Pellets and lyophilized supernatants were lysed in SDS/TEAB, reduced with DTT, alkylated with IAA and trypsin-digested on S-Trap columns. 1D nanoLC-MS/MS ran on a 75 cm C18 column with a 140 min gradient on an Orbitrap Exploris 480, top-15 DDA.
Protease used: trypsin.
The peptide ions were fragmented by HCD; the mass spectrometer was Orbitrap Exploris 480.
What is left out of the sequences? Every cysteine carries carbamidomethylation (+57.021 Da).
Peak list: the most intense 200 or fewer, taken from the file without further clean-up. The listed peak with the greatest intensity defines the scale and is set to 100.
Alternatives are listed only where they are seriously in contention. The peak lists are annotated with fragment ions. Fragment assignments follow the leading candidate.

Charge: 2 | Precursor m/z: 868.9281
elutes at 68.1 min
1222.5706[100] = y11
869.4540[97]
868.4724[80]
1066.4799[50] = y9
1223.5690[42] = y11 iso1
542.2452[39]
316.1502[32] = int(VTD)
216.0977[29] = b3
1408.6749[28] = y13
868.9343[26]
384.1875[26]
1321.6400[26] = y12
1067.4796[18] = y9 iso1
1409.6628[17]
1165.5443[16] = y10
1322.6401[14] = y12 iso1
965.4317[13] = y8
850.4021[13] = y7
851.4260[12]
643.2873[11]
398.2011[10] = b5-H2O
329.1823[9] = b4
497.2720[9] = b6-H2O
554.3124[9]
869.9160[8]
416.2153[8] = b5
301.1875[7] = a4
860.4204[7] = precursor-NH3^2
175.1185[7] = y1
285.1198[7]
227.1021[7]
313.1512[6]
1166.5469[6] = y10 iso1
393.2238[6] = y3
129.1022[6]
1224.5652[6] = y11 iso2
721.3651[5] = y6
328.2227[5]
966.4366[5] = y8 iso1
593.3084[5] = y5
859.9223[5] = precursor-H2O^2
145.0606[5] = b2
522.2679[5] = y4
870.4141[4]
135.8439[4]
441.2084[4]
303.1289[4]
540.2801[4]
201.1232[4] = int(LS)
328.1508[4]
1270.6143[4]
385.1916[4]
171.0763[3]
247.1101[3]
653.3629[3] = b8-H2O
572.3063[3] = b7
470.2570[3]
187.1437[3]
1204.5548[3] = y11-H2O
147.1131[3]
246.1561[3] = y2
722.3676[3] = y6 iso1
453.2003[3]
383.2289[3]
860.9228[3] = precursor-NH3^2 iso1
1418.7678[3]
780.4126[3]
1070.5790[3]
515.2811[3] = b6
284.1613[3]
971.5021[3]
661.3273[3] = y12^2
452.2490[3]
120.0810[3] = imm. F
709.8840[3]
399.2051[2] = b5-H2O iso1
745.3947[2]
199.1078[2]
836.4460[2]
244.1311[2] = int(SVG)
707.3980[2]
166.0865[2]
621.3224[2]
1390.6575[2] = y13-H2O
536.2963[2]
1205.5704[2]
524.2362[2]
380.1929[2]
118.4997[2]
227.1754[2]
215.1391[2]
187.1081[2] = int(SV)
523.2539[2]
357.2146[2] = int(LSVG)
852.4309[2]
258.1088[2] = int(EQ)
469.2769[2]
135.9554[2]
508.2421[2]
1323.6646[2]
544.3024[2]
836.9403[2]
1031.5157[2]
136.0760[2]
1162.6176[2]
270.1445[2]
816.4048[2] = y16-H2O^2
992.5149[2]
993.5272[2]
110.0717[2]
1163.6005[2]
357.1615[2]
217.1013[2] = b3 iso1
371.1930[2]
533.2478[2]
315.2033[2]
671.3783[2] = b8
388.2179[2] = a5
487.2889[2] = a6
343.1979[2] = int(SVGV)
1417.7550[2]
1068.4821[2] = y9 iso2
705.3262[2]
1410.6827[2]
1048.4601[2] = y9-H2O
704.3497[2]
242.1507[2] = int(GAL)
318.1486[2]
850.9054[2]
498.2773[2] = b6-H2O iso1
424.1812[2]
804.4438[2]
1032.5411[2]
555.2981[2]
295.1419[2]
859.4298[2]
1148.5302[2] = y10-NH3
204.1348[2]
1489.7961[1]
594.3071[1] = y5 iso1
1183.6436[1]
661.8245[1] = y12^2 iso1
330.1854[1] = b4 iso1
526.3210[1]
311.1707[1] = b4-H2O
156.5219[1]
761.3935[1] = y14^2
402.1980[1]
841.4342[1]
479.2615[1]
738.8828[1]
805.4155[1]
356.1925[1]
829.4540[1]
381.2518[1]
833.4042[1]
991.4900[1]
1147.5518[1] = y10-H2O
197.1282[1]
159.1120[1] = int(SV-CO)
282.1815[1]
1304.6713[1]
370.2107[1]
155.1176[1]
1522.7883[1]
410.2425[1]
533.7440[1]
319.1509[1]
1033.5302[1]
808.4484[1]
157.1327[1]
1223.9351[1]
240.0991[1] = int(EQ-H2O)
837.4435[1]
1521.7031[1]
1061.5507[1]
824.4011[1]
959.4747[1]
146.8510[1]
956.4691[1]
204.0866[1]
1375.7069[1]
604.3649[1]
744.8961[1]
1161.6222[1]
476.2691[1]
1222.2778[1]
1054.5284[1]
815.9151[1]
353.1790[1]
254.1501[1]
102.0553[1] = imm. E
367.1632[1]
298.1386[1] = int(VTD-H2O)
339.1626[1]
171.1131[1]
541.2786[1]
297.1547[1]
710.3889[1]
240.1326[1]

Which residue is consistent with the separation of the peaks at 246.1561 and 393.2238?
Observed 147.0677, residue mass 147.0684, matched to phenylalanine (F).

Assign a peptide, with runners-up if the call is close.
SGALSVGVTDEQAEFAR
Conf.: 99%

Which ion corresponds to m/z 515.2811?
The identity of the m/z 515.2811 peak is b6: the first 6 residues (SGALSV), charge 1+.

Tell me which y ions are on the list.
y1, y2, y3, y4, y5, y6, y7, y8, y9, y10, y11, y12, y13 and y14.

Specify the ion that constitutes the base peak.
m/z 1222.5706 is due to y11, that is, the last 11 residues (GVTDEQAEFAR), charge 1+.